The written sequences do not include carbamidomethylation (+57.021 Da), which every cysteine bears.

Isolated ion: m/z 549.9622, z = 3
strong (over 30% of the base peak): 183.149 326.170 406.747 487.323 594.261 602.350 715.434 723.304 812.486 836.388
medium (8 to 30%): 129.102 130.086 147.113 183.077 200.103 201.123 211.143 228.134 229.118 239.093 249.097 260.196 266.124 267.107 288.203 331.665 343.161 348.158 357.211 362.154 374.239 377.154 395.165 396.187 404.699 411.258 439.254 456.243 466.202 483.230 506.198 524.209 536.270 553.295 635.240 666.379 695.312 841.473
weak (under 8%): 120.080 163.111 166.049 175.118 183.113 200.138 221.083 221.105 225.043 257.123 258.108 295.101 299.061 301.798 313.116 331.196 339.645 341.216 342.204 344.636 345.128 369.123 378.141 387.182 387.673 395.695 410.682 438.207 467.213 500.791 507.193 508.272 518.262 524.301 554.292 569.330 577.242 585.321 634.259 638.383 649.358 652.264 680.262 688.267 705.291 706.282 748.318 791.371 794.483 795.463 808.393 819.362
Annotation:
- y1, 147.113
- y2, 260.196
- y3, 374.239
- y4, 487.323
- y5, 602.350
- y6, 715.434
- y7, 812.486
- y7 2+, 406.747
- b2, 200.103
- b4, 466.202
- b5, 594.261
- b6, 723.304
- b6 2+, 362.154
- b7, 836.388
- y1-H2O, 129.102
- y1-NH3, 130.086
- y3-NH3, 357.211
- y5-NH3, 585.321
- y7-H2O, 794.483
- y7-NH3, 795.463
- b2-NH3, 183.077
- b6-H2O, 705.291
- b6-NH3, 706.282
- b7-NH3, 819.362
- a4, 438.207
- a6, 695.312
- a7, 808.393
- internal LP-CO, 183.149
- internal LN-CO, 200.138
- internal LD-CO, 201.123
- internal LP, 211.143
- internal LN, 228.134
- internal LD, 229.118
- internal EH-H2O, 249.097
- internal QE, 258.108
- internal HQ, 266.124
- internal EH, 267.107
- internal PLD, 326.170
- internal LNL, 341.216
- internal LDL, 342.204
- internal DLN, 343.161
- internal QEH-H2O, 377.154
- internal QEH, 395.165
- internal LPLD, 439.254
- internal LDLN, 456.243
- internal EHQE, 524.209
- internal PLDLN, 553.295
- internal PLDLNL, 666.379
Leading candidate: AQEHQELPLDLNLK
Reliability: high
Cleavages seen: 11 of 13; Protein match: Retinal guanylyl cyclase 1 (Gucy2e, P52785); Observed mass: 1646.865 Da; Order taken from the database: A1-Q2, E3-H4

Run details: Species listed for the study: Bos taurus and Mus musculus. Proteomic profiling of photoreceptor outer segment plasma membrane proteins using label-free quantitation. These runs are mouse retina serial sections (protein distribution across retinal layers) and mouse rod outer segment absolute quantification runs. Recorded for this sample: material: retina serial section; section number: 1. Protein digestion was performed with trypsin. Fragmentation by HCD; spectra measured on Q Exactive HF.